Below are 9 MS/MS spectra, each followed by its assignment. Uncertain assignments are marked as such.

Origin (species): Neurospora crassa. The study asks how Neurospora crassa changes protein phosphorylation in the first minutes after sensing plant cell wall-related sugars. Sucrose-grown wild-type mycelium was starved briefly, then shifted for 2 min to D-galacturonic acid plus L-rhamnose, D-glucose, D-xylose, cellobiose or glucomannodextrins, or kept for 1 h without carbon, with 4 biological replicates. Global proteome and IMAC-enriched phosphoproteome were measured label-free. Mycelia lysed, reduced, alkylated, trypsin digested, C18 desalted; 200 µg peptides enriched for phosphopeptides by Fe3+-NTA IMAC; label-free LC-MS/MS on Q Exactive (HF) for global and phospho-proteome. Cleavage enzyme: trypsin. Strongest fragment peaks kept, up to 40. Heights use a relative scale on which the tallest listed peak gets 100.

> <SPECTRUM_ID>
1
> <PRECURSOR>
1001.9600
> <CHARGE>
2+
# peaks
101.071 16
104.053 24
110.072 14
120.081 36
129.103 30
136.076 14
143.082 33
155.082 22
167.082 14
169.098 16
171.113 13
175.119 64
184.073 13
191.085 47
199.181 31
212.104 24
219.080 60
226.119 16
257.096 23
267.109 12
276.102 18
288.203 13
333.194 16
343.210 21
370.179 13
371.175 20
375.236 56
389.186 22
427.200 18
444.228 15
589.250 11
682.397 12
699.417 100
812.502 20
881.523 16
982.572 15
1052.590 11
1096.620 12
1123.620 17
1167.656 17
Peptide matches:
#1 SMLGMSMANTS[Phospho]LPNISLR	0.95
#2 SMLGMSMANT[Phospho]SLPNISLR	0.05
Peak assignments (top candidate): [(104.053, "imm M"), (171.113, "int(LG)"), (175.119, "y1"), (191.085, "a2"), (212.104, "int(PN)"), (219.080, "b2"), (276.102, "int(GMS)"), (288.203, "y2"), (371.175, "b4-H2O"), (375.236, "y3"), (389.186, "b4"), (589.250, "b6-H2O"), (699.417, "y6"), (812.502, "y7"), (881.523, "y8-H3PO4"), (982.572, "y9-H3PO4"), (1096.620, "y10-H3PO4"), (1167.656, "y11-H3PO4")]

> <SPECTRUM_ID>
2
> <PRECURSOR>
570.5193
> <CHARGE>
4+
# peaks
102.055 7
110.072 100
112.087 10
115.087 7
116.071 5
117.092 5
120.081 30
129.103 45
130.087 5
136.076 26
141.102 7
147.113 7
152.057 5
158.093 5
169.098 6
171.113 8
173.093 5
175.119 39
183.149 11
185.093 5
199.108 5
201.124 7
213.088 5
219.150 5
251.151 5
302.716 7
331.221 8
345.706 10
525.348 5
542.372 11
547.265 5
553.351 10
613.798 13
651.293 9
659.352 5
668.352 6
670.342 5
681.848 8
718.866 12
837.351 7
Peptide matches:
#1 SGYRT[Phospho]PTPLGQHIEESDRR	0.50
#2 SGYRTPT[Phospho]PLGQHIEESDRR	0.20
#3 S[Phospho]GYRTPTPLGQHIEESDRR	0.20
Peak assignments (top candidate): [(102.055, "imm E"), (110.072, "imm H"), (112.087, "imm R-NH3"), (136.076, "imm Y"), (158.093, "y1-NH3"), (171.113, "int(LG)"), (175.119, "y1"), (199.108, "int(PT)"), (251.151, "int(HI)"), (331.221, "y2"), (547.265, "b5-H3PO4"), (613.798, "y10++"), (670.342, "y11++"), (718.866, "y12++")]

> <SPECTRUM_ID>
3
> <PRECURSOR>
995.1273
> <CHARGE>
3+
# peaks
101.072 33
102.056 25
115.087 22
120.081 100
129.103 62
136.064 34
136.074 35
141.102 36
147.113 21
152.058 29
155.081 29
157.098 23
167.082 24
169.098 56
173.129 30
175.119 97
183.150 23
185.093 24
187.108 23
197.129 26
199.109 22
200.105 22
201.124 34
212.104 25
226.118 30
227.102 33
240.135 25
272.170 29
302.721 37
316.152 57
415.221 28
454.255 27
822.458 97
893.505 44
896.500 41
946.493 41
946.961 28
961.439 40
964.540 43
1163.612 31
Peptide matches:
#1 TM[Oxidation]MDGGSLPS[Phospho]PTYTATIAQAAPSAIAAHR	0.20
#2 T[Phospho]M[Oxidation]MDGGSLPSPTYTATIAQAAPSAIAAHR	0.10
#3 TMM[Oxidation]DGGSLPSPT[Phospho]YTATIAQAAPSAIAAHR	0.05
#4 TM[Oxidation]MDGGSLPSPTYTAT[Phospho]IAQAAPSAIAAHR	0.05
#5 something unlisted	0.60
Peak assignments (top candidate): [(101.072, "imm Q"), (136.074, "imm Y"), (175.119, "y1"), (185.093, "b2-CH4SO"), (240.135, "int(AAP)"), (454.255, "y4"), (822.458, "y8"), (893.505, "y9"), (964.540, "y10"), (1163.612, "y12")]

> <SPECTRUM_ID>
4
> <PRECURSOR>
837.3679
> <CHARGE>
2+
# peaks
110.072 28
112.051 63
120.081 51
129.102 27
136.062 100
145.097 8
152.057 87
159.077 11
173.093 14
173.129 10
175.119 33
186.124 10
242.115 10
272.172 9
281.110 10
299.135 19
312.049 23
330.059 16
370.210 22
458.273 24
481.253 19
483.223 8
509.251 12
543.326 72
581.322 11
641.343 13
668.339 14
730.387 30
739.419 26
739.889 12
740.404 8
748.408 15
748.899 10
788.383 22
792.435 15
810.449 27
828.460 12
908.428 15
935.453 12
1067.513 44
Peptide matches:
#1 TGGT[Phospho]PSGKPST[Phospho]PSALR	0.50
#2 TGGT[Phospho]PSGKPS[Phospho]TPSALR	0.15
#3 TGGTPS[Phospho]GKPST[Phospho]PSALR	0.10
#4 T[Phospho]GGTPSGKPST[Phospho]PSALR	0.10
#5 something unlisted	0.15
Peak assignments (top candidate): [(159.077, "b2"), (175.119, "y1"), (242.115, "int(PSG)"), (299.135, "b4-H3PO4"), (370.210, "int(PSGK)"), (483.223, "b6-H3PO4"), (543.326, "y5"), (668.339, "b8-H3PO4"), (788.383, "prec-H3PO4++"), (810.449, "y8-H3PO4"), (908.428, "y8")]

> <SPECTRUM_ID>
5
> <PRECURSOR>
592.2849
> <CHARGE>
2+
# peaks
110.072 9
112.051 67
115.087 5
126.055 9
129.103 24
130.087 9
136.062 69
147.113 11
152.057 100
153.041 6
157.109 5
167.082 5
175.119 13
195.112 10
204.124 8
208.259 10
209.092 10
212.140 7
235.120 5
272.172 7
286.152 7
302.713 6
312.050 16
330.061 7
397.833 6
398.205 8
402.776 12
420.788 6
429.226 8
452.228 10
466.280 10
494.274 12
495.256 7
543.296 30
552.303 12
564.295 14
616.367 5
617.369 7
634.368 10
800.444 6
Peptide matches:
#1 REPS[Phospho]PAPPPR	0.99
Peak assignments: [(157.109, "y1-H2O"), (175.119, "y1"), (272.172, "y2"), (286.152, "b2"), (452.228, "b4-H3PO4"), (466.280, "y4"), (543.296, "prec-H3PO4++"), (634.368, "y6"), (800.444, "y8-H3PO4")]

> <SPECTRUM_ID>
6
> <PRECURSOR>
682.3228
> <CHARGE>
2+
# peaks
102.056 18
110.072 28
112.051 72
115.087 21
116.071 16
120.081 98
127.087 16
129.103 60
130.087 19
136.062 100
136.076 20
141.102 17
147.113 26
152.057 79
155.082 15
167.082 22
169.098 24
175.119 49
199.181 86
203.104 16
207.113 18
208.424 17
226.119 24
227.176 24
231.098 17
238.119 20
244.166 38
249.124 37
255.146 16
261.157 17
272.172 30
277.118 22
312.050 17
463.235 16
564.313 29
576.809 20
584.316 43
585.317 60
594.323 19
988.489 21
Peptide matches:
#1 IITEADEEAMNK	0.90
Peak assignments: [(102.056, "imm E"), (129.103, "y1-H2O"), (130.087, "y1-NH3"), (147.113, "y1"), (199.181, "a2"), (227.176, "b2"), (261.157, "y2"), (463.235, "y4")]

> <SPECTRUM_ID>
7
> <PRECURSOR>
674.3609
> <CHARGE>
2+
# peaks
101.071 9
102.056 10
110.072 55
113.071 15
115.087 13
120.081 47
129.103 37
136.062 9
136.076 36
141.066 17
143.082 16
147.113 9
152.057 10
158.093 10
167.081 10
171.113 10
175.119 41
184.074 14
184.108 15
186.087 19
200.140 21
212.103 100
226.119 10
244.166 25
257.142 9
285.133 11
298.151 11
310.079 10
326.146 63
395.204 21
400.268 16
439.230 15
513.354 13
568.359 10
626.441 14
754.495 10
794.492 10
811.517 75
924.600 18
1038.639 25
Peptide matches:
#1 S[Phospho]AANIGQLLRPK	0.99
Peak assignments: [(101.071, "imm Q"), (115.087, "int(AA-CO)"), (129.103, "y1-H2O"), (141.066, "b2-H3PO4"), (143.082, "int(AA)"), (147.113, "y1"), (158.093, "int(AN-CO)"), (171.113, "int(IG)"), (186.087, "int(AN)"), (212.103, "b3-H3PO4"), (244.166, "y2"), (310.079, "b3"), (326.146, "b4-H3PO4"), (400.268, "y3"), (439.230, "b5-H3PO4"), (513.354, "y4"), (626.441, "y5"), (754.495, "y6"), (794.492, "y7-NH3"), (811.517, "y7"), (924.600, "y8"), (1038.639, "y9")]

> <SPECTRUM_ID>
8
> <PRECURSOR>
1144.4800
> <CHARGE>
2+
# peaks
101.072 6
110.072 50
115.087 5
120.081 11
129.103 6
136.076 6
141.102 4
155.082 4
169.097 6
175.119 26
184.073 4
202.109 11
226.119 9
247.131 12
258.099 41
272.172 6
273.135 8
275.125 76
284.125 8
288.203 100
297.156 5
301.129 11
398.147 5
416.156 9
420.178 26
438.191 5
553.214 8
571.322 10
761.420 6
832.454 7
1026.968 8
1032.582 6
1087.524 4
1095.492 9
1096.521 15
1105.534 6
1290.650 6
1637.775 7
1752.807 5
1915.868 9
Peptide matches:
#1 HHYDYS[Phospho]DEESLASTGIDIR	0.98
Peak assignments: [(110.072, "imm H"), (136.076, "imm Y"), (175.119, "y1"), (247.131, "a2"), (273.135, "int(HY-CO)"), (275.125, "b2"), (288.203, "y2"), (301.129, "int(HY)"), (416.156, "int(HYD)"), (420.178, "b3-H2O"), (438.191, "b3"), (553.214, "b4"), (761.420, "y7"), (832.454, "y8"), (1026.968, "y18-H3PO4++"), (1032.582, "y10"), (1095.492, "prec-H3PO4++"), (1290.650, "y12"), (1637.775, "y15-H3PO4"), (1752.807, "y16-H3PO4"), (1915.868, "y17-H3PO4")]

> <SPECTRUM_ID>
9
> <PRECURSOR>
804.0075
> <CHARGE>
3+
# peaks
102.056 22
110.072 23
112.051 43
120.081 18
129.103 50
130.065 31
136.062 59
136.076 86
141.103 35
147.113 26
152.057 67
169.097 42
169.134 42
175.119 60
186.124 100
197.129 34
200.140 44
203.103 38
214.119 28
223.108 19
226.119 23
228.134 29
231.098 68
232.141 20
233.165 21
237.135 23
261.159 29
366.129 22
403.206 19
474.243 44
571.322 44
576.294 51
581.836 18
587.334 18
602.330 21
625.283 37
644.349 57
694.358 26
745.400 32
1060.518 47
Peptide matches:
#1 YSDLNS[Phospho]NPS[Phospho]LVGGSNTGLANNR	0.70
#2 YS[Phospho]DLNSNPS[Phospho]LVGGSNTGLANNR	0.10
#3 YS[Phospho]DLNS[Phospho]NPSLVGGSNTGLANNR	0.05
Peak assignments (top candidate): [(136.076, "imm Y"), (175.119, "y1"), (214.119, "int(VGG)"), (223.108, "a2"), (366.129, "b3"), (403.206, "y3"), (474.243, "y4"), (587.334, "y5"), (644.349, "y6"), (745.400, "y7"), (1060.518, "y11")]